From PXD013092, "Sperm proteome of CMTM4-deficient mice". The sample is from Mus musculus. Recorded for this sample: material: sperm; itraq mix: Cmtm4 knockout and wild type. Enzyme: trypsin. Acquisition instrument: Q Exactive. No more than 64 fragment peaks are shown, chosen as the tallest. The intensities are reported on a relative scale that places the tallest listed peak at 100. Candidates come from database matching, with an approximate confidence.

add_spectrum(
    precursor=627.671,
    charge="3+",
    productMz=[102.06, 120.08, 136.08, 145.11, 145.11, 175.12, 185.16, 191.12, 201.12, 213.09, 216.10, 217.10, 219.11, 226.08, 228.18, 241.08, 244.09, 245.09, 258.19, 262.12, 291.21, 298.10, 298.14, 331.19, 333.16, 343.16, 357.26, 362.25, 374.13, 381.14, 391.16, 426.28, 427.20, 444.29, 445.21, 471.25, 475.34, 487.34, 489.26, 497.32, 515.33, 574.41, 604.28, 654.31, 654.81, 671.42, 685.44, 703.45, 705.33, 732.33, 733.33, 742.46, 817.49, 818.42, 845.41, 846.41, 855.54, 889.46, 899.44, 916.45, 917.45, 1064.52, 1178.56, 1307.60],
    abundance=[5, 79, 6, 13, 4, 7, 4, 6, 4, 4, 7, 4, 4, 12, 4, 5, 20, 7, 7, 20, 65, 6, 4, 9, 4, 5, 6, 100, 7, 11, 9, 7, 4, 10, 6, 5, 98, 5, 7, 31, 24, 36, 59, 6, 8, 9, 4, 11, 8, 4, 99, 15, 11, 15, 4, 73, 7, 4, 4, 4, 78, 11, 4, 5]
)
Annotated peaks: 102.06 is immonium E, 120.08 is immonium F, 145.11 is intact tag, 191.12 is internal-AF-CO, 216.10 is internal-NE-CO, 219.11 is internal-AF, 226.08 is internal-NE-H2O, 244.09 is internal-NE, 262.12 is internal-FN, 291.21 is y1, 331.19 is b1, 333.16 is internal-AFN, 343.16 is internal-NEV, 362.25 is y2, 391.16 is internal-FNE, 471.25 is b3-H2O, 475.34 is y3, 489.26 is b3, 574.41 is y4, 604.28 is b4, 685.44 is y5-H2O, 703.45 is y5, 705.33 is a5, 733.33 is b5, 817.49 is y6, 818.42 is a6, 846.41 is b6, 889.46 is a7, 899.44 is b7-H2O, 917.45 is b7, 1064.52 is b8, 1178.56 is b9, 1307.60 is b10
Possible identities:
  [iTRAQ4plex]-WGTDELAFNEVLAK[iTRAQ4plex] (prob. 99%)
PTMs: an iTRAQ 4-plex tag on the N-terminus and an iTRAQ 4-plex tag on K14
Chemical formula: C81[13C]6H133N19[15N]2O25
Calculated mass: 1879.9923 Da
From protein: Annexin A13 (Anxa13, Q99JG3)
Observed mass: 1879.991 Da
Stretches of unproven order: G2-T3